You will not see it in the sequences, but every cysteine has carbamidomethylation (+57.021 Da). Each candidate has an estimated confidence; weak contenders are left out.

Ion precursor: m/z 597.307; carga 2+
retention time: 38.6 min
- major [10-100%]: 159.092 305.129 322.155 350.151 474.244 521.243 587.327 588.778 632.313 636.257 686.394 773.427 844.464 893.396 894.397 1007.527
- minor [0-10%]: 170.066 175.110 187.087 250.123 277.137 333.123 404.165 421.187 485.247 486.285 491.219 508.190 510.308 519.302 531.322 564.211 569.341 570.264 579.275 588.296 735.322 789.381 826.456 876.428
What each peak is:
ion	m/z
y4	474.244
y5	587.327
y6	686.394
y7	773.427
y8	844.464
y9	1007.527
b2	350.151
b3	421.187
y8-H2O	826.456
a2	322.155
prec-H2O(2+)	588.296
W immonium	159.092
Proposed peptides:
  WYASVIGQNR (99%)
Mods: none; Chemical formula: C54H80N16O15; Theoretical neutral mass: 1192.5989 Da; Intensity explained: 62%; Cleavages seen: 6 of 9; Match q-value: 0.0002; Neutral mass: 1192.599 Da; Residues whose order the peaks leave open: G7-R10

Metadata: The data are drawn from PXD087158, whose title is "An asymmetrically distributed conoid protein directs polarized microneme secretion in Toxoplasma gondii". Derived from Toxoplasma gondii ME49. Conditions of this sample: extract: streptavidin enrichment of biotinylated proteins, in-gel tryptic digest. Protease: trypsin.